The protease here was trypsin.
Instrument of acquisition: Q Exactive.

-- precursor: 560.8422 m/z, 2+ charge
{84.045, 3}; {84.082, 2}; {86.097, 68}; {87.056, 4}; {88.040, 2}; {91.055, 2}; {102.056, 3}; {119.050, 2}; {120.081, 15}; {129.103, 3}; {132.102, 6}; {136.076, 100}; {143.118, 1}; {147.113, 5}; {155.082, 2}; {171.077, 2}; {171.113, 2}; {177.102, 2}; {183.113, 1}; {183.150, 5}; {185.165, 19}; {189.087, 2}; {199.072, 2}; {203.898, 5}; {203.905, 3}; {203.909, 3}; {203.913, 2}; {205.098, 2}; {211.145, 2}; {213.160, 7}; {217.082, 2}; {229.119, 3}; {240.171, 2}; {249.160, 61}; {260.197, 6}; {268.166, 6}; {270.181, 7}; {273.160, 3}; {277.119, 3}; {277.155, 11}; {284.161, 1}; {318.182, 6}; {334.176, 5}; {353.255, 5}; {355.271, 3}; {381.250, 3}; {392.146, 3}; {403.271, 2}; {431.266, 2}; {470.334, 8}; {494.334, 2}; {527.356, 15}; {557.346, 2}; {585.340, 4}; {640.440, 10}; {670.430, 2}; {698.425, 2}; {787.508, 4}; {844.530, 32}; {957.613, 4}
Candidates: {"YLGFLGPILK": "very strong, 99%"}
Modifications: none | Chemical formula: C57H89N11O12 | Monoisotopic mass: 1119.6692 Da | Explained intensity: 78% | Cleavages seen: 8 of 9 | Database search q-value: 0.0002 | Precursor neutral mass: 1119.670 Da | Residues the ladder does not order: P7-I8
Matched peaks: imm. Y = 136.076, imm. L/I = 86.097, a2 = 249.160, y8 = 844.530, y5 = 527.356, imm. F = 120.081, b2 = 277.155, y6 = 640.440, y4 = 470.334, y2 = 260.197, LGP internal = 268.166, LGF internal = 318.182, b3 = 334.176, PI-28 internal = 183.150, y1 = 147.113, y7 = 787.508, y9 = 957.613, y1-18 = 129.103, LGPI internal = 381.250, y3-18 = 355.271, GP internal = 155.082, PI internal = 211.145, GF-28 internal = 177.102, LG internal = 171.113, imm. K-17 = 84.082, LGFL internal = 431.266, GF internal = 205.098, LG-28 internal = 143.118